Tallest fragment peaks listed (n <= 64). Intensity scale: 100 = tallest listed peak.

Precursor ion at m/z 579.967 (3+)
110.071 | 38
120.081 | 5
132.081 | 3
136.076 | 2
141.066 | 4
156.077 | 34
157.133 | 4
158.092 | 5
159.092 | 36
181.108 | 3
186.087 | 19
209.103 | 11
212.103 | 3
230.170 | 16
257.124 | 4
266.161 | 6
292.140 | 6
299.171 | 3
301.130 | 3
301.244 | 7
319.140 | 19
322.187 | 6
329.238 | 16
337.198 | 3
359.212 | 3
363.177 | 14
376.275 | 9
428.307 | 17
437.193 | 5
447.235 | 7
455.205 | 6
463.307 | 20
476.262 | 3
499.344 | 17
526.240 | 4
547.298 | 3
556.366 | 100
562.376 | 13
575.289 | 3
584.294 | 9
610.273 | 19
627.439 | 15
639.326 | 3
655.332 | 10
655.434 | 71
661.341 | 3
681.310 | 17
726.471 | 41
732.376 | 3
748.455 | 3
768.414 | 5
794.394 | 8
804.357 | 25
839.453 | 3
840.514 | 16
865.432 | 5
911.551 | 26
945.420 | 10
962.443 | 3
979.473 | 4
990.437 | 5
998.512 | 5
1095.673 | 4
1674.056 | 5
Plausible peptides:
* (+229.16)-ESENDWWVSK(+229.16): probable, 95%
Formula: C73[13C]8H118N16[15N]2O24
Calculated mass: 1736.8775 Da
Share of listed intensity explained: 17%
Taxon: Homo sapiens
Stretches of unproven order: S2-E3, N4-D5
Interpreted peaks:
ion	m/z
W immonium	159.092
tag ion	230.170
b1+	359.212
y1+	376.275
y2+	463.307
a3+	547.298
y3+	562.376
b3+	575.289
y4+	748.455
b5+	804.357
a6+	962.443
b6+	990.437

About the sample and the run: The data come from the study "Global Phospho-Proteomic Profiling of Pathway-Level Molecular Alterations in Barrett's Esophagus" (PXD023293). The origin of the sample is Homo sapiens. Recorded for this sample: material: esophageal biopsy; multiplexed: Barrett's esophagus, paired adjacent normal and non-Barrett's control biopsies. Proteins were cut into peptides with trypsin. MS used: Q Exactive HF-X. Processing: isotope clusters collapsed and converted to charge 1; other peaks left as measured.